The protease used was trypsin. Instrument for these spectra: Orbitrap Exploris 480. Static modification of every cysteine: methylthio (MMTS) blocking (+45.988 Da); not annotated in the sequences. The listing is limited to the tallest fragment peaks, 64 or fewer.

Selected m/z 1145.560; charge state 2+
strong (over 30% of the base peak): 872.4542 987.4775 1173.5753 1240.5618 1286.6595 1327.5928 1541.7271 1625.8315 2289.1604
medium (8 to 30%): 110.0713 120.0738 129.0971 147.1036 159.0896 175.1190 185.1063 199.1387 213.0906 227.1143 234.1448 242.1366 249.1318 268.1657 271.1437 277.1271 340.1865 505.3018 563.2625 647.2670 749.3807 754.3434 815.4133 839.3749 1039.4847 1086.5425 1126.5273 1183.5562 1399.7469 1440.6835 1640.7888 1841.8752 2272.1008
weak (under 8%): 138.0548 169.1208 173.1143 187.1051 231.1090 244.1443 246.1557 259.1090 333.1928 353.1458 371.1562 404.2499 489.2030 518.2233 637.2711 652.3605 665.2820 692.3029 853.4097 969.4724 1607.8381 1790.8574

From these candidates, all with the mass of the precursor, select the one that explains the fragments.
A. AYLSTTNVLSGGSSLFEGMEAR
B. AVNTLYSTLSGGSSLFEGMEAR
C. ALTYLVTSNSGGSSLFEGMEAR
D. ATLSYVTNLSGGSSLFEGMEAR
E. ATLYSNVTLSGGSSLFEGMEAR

Best fit: E
In terms of matched b and y ions, the counts are 11 for A, 13 for B, 11 for C, 11 for D and 15 for E.

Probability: 0.99
Peak labels: [(175.12, "y1"), (246.16, "y2"), (268.17, "b3-H2O"), (489.20, "y4-NH3"), (563.26, "y5"), (692.30, "y6"), (749.38, "b7"), (839.37, "y7"), (1039.48, "y9"), (1126.53, "y10"), (1183.56, "y11"), (1240.56, "y12"), (1327.59, "y13"), (1440.68, "y14"), (1541.73, "y15"), (1640.79, "y16"), (1841.88, "y18")]